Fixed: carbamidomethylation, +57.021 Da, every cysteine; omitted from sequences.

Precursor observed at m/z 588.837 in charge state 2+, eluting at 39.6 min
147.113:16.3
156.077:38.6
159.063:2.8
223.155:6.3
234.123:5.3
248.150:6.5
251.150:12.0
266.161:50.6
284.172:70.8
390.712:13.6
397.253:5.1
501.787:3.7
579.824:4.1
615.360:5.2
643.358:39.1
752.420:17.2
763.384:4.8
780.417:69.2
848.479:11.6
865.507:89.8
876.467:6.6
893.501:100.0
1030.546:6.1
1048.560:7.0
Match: RILMEHIHK
ID confidence: 99%
Could also be: none
Mods: none
Molecular formula: C52H89N17O12S
Monoisotopic mass: 1175.6597 Da
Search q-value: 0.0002
Protein's organism: Homo sapiens
Stretches of unproven order: R1-E5
Annotated peaks: 893.501 [b7], 865.507 [a7], 284.172 [y2], 780.417 [b6], 266.161 [y2-H2O], 643.358 [b5], 752.420 [a6], 147.113 [y1], 390.712 [b6 2+], 251.150 [HI internal], 876.467 [b7-NH3], 223.155 [HI-CO internal], 615.360 [a5], 397.253 [y3], 763.384 [b6-NH3]

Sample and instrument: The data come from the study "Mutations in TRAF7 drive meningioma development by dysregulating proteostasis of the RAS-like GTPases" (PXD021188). The sample was taken from Homo sapiens. Sample conditions: material: primary meningeal cells; extract: tryptic digest, total proteome. Proteolytic enzyme: trypsin. Spectra from Q Exactive HF.